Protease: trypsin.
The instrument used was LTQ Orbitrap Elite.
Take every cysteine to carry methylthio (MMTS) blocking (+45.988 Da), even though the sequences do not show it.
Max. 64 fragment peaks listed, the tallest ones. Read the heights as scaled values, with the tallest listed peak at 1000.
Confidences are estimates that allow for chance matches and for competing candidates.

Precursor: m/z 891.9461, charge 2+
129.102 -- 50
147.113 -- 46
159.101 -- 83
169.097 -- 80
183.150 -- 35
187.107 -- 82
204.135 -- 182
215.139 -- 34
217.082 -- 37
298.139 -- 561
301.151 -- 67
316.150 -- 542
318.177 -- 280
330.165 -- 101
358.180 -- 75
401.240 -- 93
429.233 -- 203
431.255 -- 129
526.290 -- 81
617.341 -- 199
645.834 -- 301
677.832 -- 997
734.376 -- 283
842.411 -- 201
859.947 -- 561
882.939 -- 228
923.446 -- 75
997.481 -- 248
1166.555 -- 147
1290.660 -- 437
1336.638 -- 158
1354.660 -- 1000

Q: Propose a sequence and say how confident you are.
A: VSELPIM[Oxidation]HQDWLNGK, almost certain, 98%

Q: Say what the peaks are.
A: {"1354.660": "y11", "677.832": "y11++", "859.947": "prec-CH4SO++", "298.139": "b3-H2O", "316.150": "b3", "1290.660": "y11-CH4SO", "645.834": "y11-CH4SO++", "734.376": "y12++", "318.177": "y3", "997.481": "y8", "882.939": "prec-H2O++", "429.233": "b4", "842.411": "y14++", "617.341": "y5", "204.135": "y2", "1336.638": "y11-H2O", "1166.555": "b10", "431.255": "y4", "330.165": "internal SEL", "401.240": "a4", "187.107": "b2", "526.290": "b5", "169.097": "b2-H2O", "358.180": "internal PIM[Oxidation]", "301.151": "y3-NH3", "129.102": "y1-H2O", "147.113": "y1", "217.082": "internal SE"}

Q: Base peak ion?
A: m/z 1354.660 is y11: the last 11 residues (PIMHQDWLNGK), charge 1+.

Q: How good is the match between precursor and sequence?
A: The error is +0.3 ppm relative to the theoretical m/z of 891.9458.